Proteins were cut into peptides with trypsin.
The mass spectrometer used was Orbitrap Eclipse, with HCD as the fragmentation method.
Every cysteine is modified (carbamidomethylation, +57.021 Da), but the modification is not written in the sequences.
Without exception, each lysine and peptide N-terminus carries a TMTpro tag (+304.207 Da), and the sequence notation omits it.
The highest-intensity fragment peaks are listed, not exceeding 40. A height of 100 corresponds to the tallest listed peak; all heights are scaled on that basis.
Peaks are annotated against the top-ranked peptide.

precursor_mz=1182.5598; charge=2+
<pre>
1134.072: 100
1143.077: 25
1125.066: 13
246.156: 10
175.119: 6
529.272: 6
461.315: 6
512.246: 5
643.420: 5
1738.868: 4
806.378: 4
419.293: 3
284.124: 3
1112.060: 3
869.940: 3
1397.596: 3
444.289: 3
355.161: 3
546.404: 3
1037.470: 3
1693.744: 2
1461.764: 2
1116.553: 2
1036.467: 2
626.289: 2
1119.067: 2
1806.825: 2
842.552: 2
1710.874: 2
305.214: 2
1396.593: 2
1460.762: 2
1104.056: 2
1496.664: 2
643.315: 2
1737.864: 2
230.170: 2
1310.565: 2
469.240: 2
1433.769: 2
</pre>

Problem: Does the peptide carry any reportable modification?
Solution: Reportable modification: yes; phosphorylation on S3.

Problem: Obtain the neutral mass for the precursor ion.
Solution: A neutral mass of 2363.105 Da follows from (m/z − 1.00728) × 2.

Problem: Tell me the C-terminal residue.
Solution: Arginine [R].

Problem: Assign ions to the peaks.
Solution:
m/z 175.119: y1 +R
m/z 246.156: y2 +A
m/z 529.272: y5 +PGE
m/z 643.315: y6 +N
m/z 806.378: y7 +Y
m/z 1036.467: y9 +TE
m/z 1396.593: y13
m/z 461.315: b1 +R
m/z 512.246: y5-NH3
m/z 626.289: y6-NH3
m/z 643.420: b3-H3PO4
m/z 1460.762: b11-H3PO4
m/z 1737.864: b13-H3PO4
m/z 546.404: a2
m/z 284.124: int PGE
m/z 355.161: int PGEA
m/z 305.214: intact tag
m/z 1037.470: y9 M+1
m/z 1397.596: y13 M+1
m/z 1461.764: b11-H3PO4 M+1

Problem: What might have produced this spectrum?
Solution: RIS(ph)QVSSGETEYNPGEAR, probability 0.98

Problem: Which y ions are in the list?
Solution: y1, y2, y5, y6, y7, y9 and y13.

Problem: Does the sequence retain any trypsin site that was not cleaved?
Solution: The missed-cleavage count is 1, with no cut after R1.

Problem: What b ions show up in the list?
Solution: b1.